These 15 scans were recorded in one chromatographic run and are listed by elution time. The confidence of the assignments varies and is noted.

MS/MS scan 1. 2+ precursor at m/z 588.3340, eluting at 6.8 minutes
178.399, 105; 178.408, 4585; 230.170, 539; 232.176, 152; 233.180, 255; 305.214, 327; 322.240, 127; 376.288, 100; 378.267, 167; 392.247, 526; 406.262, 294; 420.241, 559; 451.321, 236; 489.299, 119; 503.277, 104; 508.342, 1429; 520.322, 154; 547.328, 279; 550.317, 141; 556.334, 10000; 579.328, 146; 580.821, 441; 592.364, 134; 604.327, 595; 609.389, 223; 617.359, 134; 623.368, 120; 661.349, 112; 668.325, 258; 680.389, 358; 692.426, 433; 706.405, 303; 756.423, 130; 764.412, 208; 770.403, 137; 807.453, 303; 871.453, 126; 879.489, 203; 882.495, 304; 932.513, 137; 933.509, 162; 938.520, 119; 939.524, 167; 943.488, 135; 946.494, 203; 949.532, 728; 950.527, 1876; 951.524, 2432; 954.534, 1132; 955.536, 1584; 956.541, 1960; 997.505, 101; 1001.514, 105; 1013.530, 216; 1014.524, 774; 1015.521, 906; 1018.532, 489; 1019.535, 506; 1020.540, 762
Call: (ac)-AEQLSPGK(tmtpro) 0.25
Observed mass: 1174.653 Da
Identified fragments: 451.321 y1; 508.342 y2; 692.426 y4; 668.325 b6; 579.328 parent-18^2; 305.214 intact tag

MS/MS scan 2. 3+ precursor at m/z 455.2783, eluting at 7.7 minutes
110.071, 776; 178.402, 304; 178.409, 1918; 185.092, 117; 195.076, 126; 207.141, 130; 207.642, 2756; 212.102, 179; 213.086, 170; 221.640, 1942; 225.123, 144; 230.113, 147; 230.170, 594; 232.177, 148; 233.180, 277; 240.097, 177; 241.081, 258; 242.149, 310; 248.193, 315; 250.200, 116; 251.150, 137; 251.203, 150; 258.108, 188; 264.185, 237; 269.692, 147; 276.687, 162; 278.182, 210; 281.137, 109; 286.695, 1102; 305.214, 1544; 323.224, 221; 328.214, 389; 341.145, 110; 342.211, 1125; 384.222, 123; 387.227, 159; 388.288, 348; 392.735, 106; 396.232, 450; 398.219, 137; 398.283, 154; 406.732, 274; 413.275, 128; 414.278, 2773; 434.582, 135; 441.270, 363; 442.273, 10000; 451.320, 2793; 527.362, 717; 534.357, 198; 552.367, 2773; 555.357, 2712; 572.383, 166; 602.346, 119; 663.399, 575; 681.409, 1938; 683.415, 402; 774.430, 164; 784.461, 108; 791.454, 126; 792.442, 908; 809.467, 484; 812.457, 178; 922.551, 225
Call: unassigned
Observed mass: 1362.813 Da

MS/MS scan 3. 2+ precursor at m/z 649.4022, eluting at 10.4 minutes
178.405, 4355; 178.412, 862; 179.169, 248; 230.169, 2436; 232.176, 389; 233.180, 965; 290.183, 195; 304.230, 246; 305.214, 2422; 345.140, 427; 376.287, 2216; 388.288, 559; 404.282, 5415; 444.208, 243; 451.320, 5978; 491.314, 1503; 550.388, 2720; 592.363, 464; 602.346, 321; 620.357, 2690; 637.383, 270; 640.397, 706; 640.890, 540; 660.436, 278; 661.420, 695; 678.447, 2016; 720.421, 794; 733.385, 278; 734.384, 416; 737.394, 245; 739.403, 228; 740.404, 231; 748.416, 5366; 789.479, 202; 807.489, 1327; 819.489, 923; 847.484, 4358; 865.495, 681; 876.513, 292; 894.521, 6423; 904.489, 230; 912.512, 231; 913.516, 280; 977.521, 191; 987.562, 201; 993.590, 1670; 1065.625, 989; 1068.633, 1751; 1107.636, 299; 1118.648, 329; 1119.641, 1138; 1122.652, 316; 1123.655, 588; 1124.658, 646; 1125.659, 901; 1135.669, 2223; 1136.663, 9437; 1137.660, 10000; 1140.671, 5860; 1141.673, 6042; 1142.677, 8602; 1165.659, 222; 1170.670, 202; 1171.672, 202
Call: no reliable match
Observed mass: 1296.790 Da

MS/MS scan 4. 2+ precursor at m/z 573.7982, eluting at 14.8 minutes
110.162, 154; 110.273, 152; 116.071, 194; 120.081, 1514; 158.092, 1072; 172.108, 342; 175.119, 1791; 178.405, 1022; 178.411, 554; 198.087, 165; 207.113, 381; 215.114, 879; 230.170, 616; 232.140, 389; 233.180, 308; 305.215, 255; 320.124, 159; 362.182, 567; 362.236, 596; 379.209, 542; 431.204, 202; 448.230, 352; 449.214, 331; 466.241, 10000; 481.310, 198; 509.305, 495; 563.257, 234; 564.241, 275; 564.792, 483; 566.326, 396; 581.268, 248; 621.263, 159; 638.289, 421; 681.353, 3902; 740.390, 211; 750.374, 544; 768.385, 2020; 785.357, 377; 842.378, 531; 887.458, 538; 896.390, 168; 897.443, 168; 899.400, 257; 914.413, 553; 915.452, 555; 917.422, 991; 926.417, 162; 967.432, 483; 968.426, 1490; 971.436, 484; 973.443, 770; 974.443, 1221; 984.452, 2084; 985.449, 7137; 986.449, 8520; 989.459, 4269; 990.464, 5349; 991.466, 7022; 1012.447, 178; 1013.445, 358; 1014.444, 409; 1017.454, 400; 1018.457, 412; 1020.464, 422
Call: none found
Observed mass: 1145.582 Da

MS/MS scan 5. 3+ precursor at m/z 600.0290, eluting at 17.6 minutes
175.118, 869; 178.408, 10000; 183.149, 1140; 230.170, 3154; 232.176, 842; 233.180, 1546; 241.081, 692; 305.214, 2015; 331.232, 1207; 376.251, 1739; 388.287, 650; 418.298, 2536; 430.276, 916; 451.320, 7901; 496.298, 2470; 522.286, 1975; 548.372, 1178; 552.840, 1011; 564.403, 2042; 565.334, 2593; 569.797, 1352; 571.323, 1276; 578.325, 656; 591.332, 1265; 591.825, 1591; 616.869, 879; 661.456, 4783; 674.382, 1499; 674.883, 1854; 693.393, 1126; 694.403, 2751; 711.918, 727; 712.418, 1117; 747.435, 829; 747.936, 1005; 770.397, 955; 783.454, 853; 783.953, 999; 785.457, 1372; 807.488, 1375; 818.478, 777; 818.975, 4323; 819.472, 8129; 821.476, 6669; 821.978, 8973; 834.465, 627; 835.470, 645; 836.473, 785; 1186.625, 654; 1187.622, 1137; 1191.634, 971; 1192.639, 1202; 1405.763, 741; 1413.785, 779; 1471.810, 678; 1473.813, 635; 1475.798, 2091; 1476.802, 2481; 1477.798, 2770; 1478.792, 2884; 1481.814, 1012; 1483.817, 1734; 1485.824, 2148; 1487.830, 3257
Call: not identified
Observed mass: 1797.065 Da

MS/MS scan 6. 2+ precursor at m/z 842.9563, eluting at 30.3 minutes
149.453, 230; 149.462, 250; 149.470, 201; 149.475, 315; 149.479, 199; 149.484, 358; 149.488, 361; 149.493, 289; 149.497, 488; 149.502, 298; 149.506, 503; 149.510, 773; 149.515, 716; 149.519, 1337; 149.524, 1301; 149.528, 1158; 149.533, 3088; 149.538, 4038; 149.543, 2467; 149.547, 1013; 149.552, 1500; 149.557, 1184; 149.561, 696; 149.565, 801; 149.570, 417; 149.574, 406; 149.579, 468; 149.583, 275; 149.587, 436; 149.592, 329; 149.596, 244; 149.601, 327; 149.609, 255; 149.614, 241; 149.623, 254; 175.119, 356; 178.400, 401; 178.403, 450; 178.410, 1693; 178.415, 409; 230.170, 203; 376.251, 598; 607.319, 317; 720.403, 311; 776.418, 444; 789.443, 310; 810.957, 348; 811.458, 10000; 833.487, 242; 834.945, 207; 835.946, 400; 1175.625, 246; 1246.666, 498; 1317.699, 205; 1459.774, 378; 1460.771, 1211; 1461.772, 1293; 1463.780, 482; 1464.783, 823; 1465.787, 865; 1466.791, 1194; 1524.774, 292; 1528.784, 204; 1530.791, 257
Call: (tmtpro)-AAC(cam)ILTSQTLM(ox)R 0.50
Observed mass: 1683.898 Da
Identified fragments: 175.119 y1; 376.251 b1; 607.319 b3; 720.403 b4; 833.487 b5; 810.957 parent-64^2

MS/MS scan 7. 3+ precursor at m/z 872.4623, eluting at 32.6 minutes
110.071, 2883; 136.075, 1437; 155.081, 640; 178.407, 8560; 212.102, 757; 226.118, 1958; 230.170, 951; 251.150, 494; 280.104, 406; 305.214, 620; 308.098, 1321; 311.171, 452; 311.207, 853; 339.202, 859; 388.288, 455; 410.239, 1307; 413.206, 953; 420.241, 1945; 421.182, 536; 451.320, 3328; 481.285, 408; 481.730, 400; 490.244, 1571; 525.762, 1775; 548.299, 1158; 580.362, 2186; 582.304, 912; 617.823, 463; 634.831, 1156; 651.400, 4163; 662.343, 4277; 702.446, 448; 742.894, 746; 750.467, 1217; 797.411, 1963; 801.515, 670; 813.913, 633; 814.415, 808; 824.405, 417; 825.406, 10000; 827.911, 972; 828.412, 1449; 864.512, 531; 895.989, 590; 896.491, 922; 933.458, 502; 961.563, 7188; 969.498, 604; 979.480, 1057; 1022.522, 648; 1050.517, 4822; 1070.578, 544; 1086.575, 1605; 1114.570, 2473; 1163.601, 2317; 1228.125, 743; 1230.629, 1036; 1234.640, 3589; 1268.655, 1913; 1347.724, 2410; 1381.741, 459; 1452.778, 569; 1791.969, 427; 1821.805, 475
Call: no reliable match
Observed mass: 2614.365 Da

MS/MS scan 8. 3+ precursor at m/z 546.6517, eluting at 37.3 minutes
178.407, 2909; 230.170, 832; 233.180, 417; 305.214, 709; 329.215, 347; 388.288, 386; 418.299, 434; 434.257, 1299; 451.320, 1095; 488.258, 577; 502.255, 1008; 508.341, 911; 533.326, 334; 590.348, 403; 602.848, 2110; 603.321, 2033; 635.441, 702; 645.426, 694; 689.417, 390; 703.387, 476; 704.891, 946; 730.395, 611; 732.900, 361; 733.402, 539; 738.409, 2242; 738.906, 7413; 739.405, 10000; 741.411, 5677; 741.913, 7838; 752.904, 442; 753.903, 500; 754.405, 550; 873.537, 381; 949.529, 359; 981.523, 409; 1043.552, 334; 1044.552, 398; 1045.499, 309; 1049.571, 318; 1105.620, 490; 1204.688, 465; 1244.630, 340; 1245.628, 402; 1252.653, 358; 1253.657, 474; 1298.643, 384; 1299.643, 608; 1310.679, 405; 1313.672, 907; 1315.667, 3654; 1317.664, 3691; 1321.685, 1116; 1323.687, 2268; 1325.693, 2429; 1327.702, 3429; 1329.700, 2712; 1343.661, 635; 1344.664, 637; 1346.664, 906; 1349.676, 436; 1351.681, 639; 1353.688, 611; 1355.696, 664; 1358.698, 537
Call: not identified
Observed mass: 1636.933 Da

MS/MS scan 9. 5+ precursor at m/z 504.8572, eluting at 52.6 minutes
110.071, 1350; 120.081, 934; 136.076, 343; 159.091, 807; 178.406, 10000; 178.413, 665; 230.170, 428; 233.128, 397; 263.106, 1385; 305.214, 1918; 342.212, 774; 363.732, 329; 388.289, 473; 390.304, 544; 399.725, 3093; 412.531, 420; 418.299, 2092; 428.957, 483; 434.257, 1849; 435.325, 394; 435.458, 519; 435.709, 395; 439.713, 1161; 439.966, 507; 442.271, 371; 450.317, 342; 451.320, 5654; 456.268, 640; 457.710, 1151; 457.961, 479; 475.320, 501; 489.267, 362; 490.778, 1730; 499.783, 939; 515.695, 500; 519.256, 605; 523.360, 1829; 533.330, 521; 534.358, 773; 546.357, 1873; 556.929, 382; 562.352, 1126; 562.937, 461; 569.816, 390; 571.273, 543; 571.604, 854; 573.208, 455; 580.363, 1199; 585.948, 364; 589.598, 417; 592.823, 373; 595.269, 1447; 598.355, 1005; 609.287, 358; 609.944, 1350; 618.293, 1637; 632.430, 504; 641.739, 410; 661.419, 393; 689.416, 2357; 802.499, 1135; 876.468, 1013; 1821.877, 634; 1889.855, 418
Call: no reliable match
Observed mass: 2519.250 Da

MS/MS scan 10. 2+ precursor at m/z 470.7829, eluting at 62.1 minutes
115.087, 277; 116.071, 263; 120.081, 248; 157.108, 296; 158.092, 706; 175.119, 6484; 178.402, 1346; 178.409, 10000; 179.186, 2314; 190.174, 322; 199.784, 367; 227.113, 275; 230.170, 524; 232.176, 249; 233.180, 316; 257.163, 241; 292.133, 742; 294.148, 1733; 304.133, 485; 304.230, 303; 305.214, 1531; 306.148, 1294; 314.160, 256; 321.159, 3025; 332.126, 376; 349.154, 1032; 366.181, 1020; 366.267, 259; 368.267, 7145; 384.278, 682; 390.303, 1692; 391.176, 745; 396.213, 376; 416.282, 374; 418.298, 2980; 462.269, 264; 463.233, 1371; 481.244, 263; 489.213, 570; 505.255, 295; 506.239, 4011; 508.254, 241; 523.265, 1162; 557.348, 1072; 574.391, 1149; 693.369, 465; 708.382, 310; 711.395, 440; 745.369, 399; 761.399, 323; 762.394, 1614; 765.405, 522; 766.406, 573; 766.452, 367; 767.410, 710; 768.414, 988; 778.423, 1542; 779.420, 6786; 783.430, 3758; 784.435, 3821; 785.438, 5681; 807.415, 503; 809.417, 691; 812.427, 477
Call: no confident match
Observed mass: 939.551 Da

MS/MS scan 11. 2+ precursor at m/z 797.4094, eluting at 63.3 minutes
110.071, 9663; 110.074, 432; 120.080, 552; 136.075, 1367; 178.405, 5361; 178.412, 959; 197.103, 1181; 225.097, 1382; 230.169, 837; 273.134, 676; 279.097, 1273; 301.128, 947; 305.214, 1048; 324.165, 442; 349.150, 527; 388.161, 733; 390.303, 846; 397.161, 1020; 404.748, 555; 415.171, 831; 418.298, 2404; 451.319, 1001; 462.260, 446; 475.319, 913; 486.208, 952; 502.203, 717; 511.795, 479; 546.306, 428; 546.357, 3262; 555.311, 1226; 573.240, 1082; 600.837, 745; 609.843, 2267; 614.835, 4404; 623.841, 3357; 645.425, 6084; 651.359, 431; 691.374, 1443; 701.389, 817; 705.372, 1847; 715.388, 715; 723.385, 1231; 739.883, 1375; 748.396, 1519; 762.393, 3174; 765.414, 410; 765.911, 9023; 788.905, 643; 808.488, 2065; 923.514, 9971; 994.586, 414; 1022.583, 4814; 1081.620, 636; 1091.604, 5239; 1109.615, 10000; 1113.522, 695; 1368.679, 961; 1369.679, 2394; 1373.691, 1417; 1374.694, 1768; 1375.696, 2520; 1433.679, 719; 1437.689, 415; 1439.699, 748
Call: no peptide assigned
Observed mass: 1592.804 Da

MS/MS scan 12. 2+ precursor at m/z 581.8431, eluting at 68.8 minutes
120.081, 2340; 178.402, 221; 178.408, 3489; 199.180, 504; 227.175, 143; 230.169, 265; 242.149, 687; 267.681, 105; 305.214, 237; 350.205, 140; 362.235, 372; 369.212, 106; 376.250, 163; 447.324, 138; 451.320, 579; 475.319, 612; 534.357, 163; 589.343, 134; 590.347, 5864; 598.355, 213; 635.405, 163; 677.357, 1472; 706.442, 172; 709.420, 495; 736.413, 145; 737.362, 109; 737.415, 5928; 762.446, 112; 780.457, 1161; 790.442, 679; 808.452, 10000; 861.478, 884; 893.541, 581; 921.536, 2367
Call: not identified
Observed mass: 1161.672 Da

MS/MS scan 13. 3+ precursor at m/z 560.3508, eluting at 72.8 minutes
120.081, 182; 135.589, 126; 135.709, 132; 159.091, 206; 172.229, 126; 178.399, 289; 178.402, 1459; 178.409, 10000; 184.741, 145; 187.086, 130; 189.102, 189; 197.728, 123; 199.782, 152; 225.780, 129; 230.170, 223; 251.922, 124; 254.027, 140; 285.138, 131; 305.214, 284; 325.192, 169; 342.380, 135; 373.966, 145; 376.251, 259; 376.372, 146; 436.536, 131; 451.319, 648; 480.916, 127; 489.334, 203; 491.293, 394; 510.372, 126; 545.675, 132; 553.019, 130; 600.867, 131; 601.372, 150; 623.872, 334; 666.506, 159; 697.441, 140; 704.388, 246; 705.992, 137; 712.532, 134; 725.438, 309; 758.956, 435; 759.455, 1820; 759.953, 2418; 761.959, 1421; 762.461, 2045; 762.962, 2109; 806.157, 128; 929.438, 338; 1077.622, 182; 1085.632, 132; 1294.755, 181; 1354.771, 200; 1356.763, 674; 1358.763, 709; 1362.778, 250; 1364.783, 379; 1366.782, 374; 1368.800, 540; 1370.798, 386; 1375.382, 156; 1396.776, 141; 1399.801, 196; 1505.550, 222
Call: unknown
Observed mass: 1678.031 Da

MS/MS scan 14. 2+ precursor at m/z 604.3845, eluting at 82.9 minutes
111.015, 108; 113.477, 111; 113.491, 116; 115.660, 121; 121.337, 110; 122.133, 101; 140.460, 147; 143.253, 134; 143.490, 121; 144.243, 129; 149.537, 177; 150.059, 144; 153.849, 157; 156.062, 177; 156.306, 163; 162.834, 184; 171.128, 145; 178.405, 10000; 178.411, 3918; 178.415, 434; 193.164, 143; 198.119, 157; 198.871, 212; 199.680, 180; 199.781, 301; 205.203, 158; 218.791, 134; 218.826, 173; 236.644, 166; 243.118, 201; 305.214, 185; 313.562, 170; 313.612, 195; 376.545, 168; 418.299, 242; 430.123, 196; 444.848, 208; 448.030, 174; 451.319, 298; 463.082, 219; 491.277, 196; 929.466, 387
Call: not identified
Observed mass: 1206.754 Da

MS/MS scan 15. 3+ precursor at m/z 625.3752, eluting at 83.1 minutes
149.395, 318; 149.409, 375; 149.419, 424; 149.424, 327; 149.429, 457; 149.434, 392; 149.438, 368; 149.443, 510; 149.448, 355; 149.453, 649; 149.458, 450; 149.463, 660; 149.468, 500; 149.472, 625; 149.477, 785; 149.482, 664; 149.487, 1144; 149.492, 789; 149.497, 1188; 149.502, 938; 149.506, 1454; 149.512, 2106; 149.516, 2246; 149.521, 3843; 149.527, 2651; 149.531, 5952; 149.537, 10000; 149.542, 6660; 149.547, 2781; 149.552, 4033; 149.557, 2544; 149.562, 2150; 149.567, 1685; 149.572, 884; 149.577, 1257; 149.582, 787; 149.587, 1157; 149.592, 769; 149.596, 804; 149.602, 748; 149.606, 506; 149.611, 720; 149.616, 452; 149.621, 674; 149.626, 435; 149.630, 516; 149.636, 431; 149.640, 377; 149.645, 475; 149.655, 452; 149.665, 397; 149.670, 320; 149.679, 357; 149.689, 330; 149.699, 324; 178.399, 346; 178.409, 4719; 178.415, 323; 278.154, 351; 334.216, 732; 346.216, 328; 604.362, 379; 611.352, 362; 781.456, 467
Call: no confident match
Observed mass: 1873.104 Da

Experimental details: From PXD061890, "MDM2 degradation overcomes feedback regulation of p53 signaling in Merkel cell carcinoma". Material from Homo sapiens was analysed. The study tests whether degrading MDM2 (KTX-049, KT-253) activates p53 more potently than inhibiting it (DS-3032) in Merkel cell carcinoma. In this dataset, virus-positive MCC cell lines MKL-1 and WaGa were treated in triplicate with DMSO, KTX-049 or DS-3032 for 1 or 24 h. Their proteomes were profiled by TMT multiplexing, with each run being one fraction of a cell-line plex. The protein sample was treated with trypsin for digestion. Spectra were recorded on Orbitrap Fusion Lumos using HCD fragmentation.